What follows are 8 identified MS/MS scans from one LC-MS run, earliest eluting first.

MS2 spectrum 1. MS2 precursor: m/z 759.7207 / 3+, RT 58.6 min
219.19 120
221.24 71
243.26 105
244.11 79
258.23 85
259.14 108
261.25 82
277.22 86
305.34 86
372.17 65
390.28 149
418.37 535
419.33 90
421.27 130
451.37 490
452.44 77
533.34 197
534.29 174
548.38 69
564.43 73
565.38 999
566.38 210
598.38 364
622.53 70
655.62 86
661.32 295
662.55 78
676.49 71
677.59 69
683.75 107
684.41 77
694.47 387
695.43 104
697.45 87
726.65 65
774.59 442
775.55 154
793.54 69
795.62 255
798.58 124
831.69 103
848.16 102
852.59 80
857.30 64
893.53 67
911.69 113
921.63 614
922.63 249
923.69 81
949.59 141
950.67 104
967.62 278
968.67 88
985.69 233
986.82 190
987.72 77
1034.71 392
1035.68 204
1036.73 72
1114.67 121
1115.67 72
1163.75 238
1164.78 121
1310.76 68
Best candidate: [iTRAQ8plex]-IDQLM[Oxidation]IEM[Oxidation]DGTENK[iTRAQ8plex]
Confidence in the match: 0.99
Modified residues: an iTRAQ 8-plex tag on the N-terminus, oxidation on M5, oxidation on M8 and an iTRAQ 8-plex tag on K14 | Share of listed intensity explained: 65%
Peak assignments:
- 418.37: b1
- 419.33: b1 isotope
- 451.37: y1
- 452.44: y1 isotope
- 533.34: b2
- 548.38: y2-NH3
- 565.38: y2
- 566.38: y2 isotope
- 622.53: y8++
- 676.49: y3-H2O
- 694.47: y3
- 695.43: y3 isotope
- 774.59: b4
- 775.55: b4 isotope
- 795.62: y4
- 848.16: b12-H2O++
- 852.59: y5
- 893.53: a5
- 921.63: b5
- 922.63: b5 isotope
- 949.59: y6-H2O
- 950.67: y6-H2O isotope
- 967.62: y6
- 968.67: y6 isotope
- 1034.71: b6
- 1035.68: b6 isotope
- 1114.67: y7
- 1115.67: y7 isotope
- 1163.75: b7
- 1164.78: b7 isotope
- 1310.76: b8

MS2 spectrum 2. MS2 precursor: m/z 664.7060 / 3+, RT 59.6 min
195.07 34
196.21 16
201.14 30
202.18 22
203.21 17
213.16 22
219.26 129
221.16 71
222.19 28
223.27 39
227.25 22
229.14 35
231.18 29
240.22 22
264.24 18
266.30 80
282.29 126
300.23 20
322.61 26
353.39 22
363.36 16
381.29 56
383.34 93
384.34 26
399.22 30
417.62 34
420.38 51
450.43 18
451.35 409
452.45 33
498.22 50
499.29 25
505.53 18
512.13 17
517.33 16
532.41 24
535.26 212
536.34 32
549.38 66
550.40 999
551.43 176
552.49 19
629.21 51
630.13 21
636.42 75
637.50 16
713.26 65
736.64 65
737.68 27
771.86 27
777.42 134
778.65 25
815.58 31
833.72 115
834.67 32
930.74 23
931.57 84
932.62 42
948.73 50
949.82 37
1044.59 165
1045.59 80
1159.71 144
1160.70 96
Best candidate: [iTRAQ8plex]-DLEDPGIDPSVVK[iTRAQ8plex]
Confidence in the match: 0.99
Modified residues: an iTRAQ 8-plex tag on the N-terminus and an iTRAQ 8-plex tag on K13 | Share of listed intensity explained: 60%
Peak assignments:
- 420.38: b1
- 451.35: y1
- 452.45: y1 isotope
- 550.40: y2
- 551.43: y2 isotope
- 736.64: y4
- 737.68: y4 isotope
- 777.42: b4
- 815.58: y5-H2O
- 833.72: y5
- 834.67: y5 isotope
- 931.57: b6
- 932.62: b6 isotope
- 948.73: y6
- 949.82: y6 isotope
- 1044.59: b7
- 1045.59: b7 isotope
- 1159.71: b8
- 1160.70: b8 isotope

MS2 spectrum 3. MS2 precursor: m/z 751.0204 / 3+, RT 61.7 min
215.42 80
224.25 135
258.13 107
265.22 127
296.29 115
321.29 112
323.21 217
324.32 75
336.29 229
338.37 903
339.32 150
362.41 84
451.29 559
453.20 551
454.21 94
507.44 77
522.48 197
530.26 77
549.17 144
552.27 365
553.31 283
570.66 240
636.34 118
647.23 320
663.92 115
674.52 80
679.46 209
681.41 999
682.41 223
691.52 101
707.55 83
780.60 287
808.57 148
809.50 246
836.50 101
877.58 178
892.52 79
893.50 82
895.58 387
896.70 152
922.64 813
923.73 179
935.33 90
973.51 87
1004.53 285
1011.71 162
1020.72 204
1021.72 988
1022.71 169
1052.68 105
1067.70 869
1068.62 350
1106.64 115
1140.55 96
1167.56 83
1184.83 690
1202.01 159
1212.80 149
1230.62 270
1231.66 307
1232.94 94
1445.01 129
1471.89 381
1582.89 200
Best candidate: [iTRAQ8plex]-NM[Oxidation]ELNVYGDDVEVDYR
Confidence in the match: 0.99
Modified residues: an iTRAQ 8-plex tag on the N-terminus and oxidation on M2 | Share of listed intensity explained: 58%
Peak assignments:
- 321.29: y2-NH3
- 338.37: y2
- 453.20: y3
- 454.21: y3 isotope
- 552.27: y4
- 681.41: y5
- 682.41: y5 isotope
- 780.60: y6
- 808.57: b4
- 877.58: y7-H2O
- 895.58: y7
- 896.70: y7 isotope
- 922.64: b5
- 923.73: b5 isotope
- 1021.72: b6
- 1022.71: b6 isotope
- 1067.70: y9
- 1068.62: y9 isotope
- 1184.83: b7
- 1230.62: y10
- 1471.89: b10

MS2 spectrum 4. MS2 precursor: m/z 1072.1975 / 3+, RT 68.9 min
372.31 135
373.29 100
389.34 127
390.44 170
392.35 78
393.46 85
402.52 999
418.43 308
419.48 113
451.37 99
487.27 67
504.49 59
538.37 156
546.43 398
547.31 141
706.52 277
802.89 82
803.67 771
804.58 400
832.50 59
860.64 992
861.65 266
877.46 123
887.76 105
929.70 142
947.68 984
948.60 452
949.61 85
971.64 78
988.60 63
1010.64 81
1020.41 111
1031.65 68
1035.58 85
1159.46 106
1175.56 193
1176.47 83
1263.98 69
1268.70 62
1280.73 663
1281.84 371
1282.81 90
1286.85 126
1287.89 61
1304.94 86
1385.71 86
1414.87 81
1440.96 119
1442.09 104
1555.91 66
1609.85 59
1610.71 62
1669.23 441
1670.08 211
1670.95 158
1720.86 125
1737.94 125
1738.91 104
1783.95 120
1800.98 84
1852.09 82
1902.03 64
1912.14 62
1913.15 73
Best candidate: [iTRAQ8plex]-IQPEDM[Oxidation]FVC[Carbamidomethyl]DINEQDISGPPASK[iTRAQ8plex]
Confidence in the match: 0.99
Modified residues: an iTRAQ 8-plex tag on the N-terminus, oxidation on M6, carbamidomethylation on C9 and an iTRAQ 8-plex tag on K23 | Share of listed intensity explained: 66% | Source protein: Methylthioribulose-1-phosphate dehydratase (Apip, D3ZUI1)
Peak assignments:
- 390.44: a1
- 402.52: y5++
- 418.43: b1
- 419.48: b1 isotope
- 451.37: y1
- 538.37: y2
- 546.43: b2
- 547.31: b2 isotope
- 706.52: y4
- 803.67: y5
- 804.58: y5 isotope
- 860.64: y6
- 861.65: y6 isotope
- 929.70: y7-H2O
- 947.68: y7
- 948.60: y7 isotope
- 1020.41: b14++
- 1280.73: b8
- 1281.84: b8 isotope
- 1286.85: y20++
- 1414.87: y11-H2O
- 1555.91: b10
- 1912.14: b13
- 1913.15: b13 isotope

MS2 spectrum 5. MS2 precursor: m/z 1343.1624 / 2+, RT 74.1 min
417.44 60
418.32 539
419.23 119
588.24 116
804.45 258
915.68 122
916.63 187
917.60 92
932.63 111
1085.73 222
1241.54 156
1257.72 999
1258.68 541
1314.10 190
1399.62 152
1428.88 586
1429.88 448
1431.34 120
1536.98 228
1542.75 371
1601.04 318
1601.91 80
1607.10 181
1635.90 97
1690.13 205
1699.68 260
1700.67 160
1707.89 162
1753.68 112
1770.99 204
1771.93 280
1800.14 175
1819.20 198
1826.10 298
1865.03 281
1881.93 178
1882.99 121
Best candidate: [iTRAQ8plex]-LVATDGAFSM[Oxidation]DGDVAPLQEIC[Carbamidomethyl]R
Confidence in the match: 0.90
Modified residues: an iTRAQ 8-plex tag on the N-terminus, oxidation on M10 and carbamidomethylation on C21 | Share of listed intensity explained: 62% | Source protein: Glycine C-acetyltransferase (Gcat, A0A0G2K2Q2)
Peak assignments:
- 418.32: b1
- 419.23: b1 isotope
- 588.24: b3
- 804.45: b5
- 915.68: y7
- 932.63: b7
- 1085.73: y9
- 1257.72: y11
- 1258.68: y11 isotope
- 1428.88: b11
- 1429.88: b11 isotope
- 1601.04: b13
- 1601.91: b13 isotope
- 1607.10: y14
- 1753.68: y15
- 1770.99: b15
- 1865.03: y17-NH3
- 1881.93: y17
- 1882.99: y17 isotope

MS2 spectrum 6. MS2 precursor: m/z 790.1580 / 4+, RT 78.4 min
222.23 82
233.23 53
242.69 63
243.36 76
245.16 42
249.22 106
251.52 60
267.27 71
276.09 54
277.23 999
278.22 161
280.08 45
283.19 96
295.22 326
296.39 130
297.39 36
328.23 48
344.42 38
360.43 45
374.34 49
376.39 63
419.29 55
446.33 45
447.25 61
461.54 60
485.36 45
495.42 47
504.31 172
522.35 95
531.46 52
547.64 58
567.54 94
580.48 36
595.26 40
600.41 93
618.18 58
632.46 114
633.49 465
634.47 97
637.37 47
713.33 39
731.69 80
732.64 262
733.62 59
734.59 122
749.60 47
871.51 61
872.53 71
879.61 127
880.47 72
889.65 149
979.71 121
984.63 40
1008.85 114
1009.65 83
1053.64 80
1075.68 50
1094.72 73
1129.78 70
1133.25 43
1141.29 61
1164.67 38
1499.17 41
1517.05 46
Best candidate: [iTRAQ8plex]-AAGEVM[Oxidation]EPANLLAEEK[iTRAQ8plex]DEDLLFE
Confidence in the match: 0.90
Modified residues: an iTRAQ 8-plex tag on the N-terminus, oxidation on M6 and an iTRAQ 8-plex tag on K16 | Share of listed intensity explained: 47% | Source protein: V-type proton ATPase subunit D (Atp6v1d, A0A8I6A161)
Peak assignments:
- 277.23: y2-H2O
- 295.22: y2
- 376.39: b1
- 419.29: a2
- 447.25: b2
- 504.31: b3
- 633.49: b4
- 634.47: b4 isotope
- 732.64: b5
- 733.62: b5 isotope
- 879.61: b6
- 1008.85: b7
- 1009.65: b7 isotope
- 1075.68: y16++
- 1517.05: b12

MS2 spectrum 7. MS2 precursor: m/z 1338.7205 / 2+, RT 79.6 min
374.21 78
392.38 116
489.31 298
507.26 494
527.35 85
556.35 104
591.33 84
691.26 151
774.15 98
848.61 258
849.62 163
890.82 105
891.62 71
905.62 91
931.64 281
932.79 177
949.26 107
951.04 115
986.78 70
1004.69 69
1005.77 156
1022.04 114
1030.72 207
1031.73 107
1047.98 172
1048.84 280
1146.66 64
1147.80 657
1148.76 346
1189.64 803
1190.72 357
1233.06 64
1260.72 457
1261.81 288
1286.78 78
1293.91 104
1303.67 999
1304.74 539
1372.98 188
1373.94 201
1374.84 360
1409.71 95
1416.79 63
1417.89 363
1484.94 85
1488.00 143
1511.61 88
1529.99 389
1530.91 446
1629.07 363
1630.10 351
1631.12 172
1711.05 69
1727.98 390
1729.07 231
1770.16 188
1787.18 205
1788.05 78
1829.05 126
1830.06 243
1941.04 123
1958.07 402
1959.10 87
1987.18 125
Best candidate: [iTRAQ8plex]-SDVLETVVLINPSDEAVSTEVR
Confidence in the match: 0.99
Modified residues: an iTRAQ 8-plex tag on the N-terminus | Share of listed intensity explained: 79% | Source protein: Microtubule-associated protein 1B (Map1b, P15205)
Peak assignments:
- 392.38: b1
- 489.31: b2-H2O
- 507.26: b2
- 591.33: y5
- 848.61: b5
- 849.62: b5 isotope
- 890.82: y8
- 931.64: b6-H2O
- 932.79: b6-H2O isotope
- 1005.77: y9
- 1030.72: b7-H2O
- 1031.73: b7-H2O isotope
- 1048.84: b7
- 1147.80: b8
- 1148.76: b8 isotope
- 1189.64: y11
- 1190.72: y11 isotope
- 1233.06: a9
- 1260.72: b9
- 1261.81: b9 isotope
- 1286.78: y12-NH3
- 1303.67: y12
- 1304.74: y12 isotope
- 1373.94: b10
- 1416.79: y13
- 1488.00: b11
- 1529.99: y14
- 1530.91: y14 isotope
- 1629.07: y15
- 1630.10: y15 isotope
- 1711.05: y16-NH3
- 1727.98: y16
- 1729.07: y16 isotope
- 1770.16: b14-NH3
- 1787.18: b14
- 1788.05: b14 isotope
- 1829.05: y17
- 1941.04: y18-NH3
- 1958.07: y18
- 1959.10: y18 isotope
- 1987.18: b16

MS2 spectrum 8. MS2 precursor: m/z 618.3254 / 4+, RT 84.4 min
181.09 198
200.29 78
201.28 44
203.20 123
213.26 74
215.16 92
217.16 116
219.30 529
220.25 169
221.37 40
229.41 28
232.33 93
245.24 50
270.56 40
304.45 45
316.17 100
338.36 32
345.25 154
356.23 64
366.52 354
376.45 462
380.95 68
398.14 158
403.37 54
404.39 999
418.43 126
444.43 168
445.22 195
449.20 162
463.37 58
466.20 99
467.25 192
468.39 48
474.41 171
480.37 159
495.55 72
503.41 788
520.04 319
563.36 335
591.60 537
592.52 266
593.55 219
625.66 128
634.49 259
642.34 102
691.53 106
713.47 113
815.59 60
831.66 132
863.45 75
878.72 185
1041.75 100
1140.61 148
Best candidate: [iTRAQ8plex]-EEADEYVDIGALNGVFVLGR
Confidence in the match: 0.90
Modified residues: an iTRAQ 8-plex tag on the N-terminus | Share of listed intensity explained: 26% | Source protein: ATP-citrate synthase (Acly, P16638)
Peak assignments:
- 215.16: y2-NH3
- 232.33: y2
- 345.25: y3
- 444.43: y4
- 563.36: b2
- 591.60: y5
- 592.52: y5 isotope
- 634.49: b3
- 713.47: b10++
- 878.72: b5
- 1041.75: b6
- 1140.61: b7

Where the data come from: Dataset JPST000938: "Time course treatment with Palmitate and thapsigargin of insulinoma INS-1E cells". The sample under study is from Rattus rattus. Recorded for this sample: material: INS-1E insulinoma cells; strain: INS-1E. The proteins had been digested by trypsin. Acquisition: CID on LTQ Orbitrap Velos. Expect fragment mass errors of up to 0.5 m/z.